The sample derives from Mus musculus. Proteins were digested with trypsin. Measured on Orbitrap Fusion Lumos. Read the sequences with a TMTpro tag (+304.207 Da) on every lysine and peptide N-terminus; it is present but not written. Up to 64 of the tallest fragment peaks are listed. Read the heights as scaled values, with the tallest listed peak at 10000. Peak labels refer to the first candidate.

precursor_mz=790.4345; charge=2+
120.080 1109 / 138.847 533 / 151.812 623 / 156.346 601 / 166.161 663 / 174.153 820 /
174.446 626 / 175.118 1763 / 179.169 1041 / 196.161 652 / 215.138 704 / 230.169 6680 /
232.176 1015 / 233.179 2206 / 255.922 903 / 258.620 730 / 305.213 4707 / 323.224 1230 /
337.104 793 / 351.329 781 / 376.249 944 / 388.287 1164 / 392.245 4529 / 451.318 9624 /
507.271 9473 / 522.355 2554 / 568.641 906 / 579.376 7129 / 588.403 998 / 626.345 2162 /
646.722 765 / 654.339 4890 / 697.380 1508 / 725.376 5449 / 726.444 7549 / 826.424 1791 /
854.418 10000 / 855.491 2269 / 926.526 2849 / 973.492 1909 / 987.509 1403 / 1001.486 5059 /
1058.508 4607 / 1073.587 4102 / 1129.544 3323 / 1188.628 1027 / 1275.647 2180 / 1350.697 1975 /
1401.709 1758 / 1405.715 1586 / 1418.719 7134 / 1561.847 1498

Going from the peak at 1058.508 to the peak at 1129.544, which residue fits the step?
The step is 71.036; alanine (A) has residue mass 71.037 and matches it.

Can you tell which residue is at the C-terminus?
Lysine, K.

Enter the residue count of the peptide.
Its length is 9 residues.

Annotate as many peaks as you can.
451.318 [y1]; 522.355 [y2]; 579.376 [y3]; 726.444 [y4]; 855.491 [y5]; 926.526 [y6]; 1073.587 [y7]; 1188.628 [y8]; 392.245 [b1]; 507.271 [b2]; 654.339 [b3]; 725.376 [b4]; 854.418 [b5]; 1001.486 [b6]; 1058.508 [b7]; 1129.544 [b8]; 626.345 [a3]; 697.380 [a4]; 826.424 [a5]; 973.492 [a6]; 120.080 [F immonium]; 305.213 [intact tag]

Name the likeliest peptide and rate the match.
SDFAEFGAK
Estimated confidence: 99%

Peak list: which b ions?
b1, b2, b3, b4, b5, b6, b7 and b8.

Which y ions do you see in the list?
y1, y2, y3, y4, y5, y6, y7 and y8.